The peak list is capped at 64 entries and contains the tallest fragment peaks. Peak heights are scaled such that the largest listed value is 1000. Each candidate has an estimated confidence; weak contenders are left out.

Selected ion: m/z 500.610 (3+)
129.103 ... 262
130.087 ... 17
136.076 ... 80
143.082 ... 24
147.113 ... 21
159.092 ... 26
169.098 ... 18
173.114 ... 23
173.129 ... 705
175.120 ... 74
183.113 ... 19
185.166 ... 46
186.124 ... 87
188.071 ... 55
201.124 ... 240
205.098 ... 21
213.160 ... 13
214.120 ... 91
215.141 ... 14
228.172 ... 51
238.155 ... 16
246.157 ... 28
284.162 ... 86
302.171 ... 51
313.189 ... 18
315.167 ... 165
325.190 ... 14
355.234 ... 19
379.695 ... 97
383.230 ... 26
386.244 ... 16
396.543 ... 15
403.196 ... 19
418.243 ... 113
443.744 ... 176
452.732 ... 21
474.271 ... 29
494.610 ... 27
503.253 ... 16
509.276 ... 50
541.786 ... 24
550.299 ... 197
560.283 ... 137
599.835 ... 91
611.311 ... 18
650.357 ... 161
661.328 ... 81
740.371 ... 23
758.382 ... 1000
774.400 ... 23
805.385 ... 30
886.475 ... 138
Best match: SITVNVKPGADATAR
Match probability: 50%
Lower-ranked matches: SLTVNVKPGADATAR 50%
Mass alone cannot separate the I and L versions.
Neutral mass: 1498.808 Da
Peak assignments for the first candidate:
m/z 758.382: y8+
m/z 173.129: a2+
m/z 201.124: b2+
m/z 550.299: y11++
m/z 443.744: y9++
m/z 315.167: internal TVN
m/z 650.357: y13++
m/z 886.475: y9+
m/z 418.243: y4+
m/z 379.695: y8++
m/z 599.835: y12++
m/z 214.120: internal VN
m/z 186.124: internal VN-CO
m/z 284.162: b3-H2O+
m/z 661.328: y7+
m/z 175.120: y1+
m/z 228.172: internal VK
m/z 302.171: b3+
m/z 246.157: y2+
m/z 494.610: precursor-H2O+++
m/z 383.230: b4-H2O+
m/z 740.371: y8-H2O+
m/z 183.113: b2-H2O+
m/z 313.189: internal VNV
m/z 215.141: internal IT

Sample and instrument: The proteins underwent trypsin digestion. Tandem mass spectra were obtained on Q Exactive by means of HCD fragmentation.